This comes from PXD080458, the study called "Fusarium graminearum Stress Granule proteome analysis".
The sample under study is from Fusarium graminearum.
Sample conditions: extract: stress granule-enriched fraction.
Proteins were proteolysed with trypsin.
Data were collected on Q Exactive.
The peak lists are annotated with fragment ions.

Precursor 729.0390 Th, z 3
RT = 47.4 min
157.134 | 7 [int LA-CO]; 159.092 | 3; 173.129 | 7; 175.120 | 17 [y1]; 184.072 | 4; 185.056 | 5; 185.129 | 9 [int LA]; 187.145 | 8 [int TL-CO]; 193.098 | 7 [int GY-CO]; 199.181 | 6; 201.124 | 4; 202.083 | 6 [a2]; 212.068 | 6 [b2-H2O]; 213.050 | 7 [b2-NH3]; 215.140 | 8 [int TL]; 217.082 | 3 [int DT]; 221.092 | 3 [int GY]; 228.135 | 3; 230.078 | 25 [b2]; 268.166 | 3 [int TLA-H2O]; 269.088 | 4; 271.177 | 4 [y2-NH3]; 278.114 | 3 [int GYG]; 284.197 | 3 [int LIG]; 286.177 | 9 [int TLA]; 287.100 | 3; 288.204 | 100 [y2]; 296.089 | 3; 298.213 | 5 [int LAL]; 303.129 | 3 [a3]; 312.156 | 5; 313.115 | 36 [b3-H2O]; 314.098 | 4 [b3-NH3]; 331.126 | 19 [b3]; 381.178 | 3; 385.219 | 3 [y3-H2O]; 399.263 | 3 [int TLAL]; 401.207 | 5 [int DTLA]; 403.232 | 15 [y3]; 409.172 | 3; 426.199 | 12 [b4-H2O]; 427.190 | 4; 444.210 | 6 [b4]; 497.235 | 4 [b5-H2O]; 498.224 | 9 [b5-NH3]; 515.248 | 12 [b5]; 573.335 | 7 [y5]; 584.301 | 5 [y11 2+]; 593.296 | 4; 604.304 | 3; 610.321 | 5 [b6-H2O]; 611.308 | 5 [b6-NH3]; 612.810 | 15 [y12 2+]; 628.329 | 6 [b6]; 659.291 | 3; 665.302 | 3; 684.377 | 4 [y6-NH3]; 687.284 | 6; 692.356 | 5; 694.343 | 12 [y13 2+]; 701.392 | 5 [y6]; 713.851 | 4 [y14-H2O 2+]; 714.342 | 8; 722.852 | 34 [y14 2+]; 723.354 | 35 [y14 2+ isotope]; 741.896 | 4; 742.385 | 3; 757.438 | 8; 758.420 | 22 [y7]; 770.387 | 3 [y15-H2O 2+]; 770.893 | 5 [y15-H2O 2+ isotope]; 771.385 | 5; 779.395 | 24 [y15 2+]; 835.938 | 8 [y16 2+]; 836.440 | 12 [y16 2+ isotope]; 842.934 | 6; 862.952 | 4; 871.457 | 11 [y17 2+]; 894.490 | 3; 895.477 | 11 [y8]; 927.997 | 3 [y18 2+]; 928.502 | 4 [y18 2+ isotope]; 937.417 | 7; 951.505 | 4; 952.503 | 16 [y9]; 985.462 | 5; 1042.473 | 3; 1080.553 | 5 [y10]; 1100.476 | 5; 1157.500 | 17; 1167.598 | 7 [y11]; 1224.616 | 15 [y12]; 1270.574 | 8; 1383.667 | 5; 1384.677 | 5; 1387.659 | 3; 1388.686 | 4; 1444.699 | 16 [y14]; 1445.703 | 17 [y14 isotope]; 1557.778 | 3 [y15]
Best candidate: NDTLALIGYGSQGHGQGLN[+0.9840]LR
Estimated probability: 0.99
Not ruled out: none in contention
Mods: deamidation on N19
Monoisotopic mass: 2184.0923 Da
Mass error: +1.3 ppm
Protein: Ketol-acid reductoisomerase, mitochondrial (FUG_LOCUS35183, A0A4E9E472)
Protein positions: 100-120
Species: Gibberella zeae
Measured neutral mass: 2184.095 Da
Order not shown by the fragments: N1-D2, G17-L18